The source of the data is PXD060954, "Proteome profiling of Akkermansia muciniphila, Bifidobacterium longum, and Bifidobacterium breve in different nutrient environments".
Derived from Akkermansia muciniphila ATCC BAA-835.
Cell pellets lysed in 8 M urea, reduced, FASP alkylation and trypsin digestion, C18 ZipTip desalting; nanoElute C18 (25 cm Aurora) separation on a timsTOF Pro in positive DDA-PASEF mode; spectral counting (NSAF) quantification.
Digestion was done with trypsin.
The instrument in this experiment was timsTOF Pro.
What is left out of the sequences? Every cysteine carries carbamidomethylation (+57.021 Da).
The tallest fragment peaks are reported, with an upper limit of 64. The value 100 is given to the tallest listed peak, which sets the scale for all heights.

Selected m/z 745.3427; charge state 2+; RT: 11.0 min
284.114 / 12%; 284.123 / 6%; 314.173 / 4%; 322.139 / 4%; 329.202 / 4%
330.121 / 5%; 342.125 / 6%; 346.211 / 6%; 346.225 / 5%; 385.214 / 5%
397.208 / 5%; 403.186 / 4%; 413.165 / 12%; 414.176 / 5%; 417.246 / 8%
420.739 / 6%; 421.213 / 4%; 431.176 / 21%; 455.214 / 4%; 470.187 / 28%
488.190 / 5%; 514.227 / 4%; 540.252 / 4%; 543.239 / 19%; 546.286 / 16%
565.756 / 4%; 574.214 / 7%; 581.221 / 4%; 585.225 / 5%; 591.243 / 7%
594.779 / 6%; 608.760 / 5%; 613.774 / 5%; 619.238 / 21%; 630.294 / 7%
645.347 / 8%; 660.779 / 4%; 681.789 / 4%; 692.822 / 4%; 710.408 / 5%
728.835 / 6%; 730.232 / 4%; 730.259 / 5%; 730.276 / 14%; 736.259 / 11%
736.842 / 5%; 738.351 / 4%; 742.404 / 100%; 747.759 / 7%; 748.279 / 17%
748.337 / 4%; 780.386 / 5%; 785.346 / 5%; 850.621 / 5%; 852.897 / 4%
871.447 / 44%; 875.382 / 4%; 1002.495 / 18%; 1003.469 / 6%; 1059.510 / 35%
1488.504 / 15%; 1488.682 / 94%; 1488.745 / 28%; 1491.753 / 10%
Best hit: ETAEGMEPVEAAQK [99%]
Theoretical neutral mass: 1488.6766 Da
Error: -3.9 ppm
Bonds covered: 10 of 13
From protein: Peptidase U32 (Amuc_1288, B2URM8)
Species: Akkermansia muciniphila
Annotation:
742.404,y7+
871.447,y8+
1059.510,y10+
470.187,b5-H2O+
619.238,b6+
431.176,b4+
1002.495,y9+
748.279,b7+
546.286,y5+
730.276,b7-H2O+
413.165,b4-H2O+
645.347,y6+
417.246,y4+
630.294,y12++
591.243,a6+
284.123,b3-H2O+
346.211,y3+
594.779,y11++
397.208,int. PVEA
736.842,prec-NH3++
488.190,b5+
455.214,int. EPVE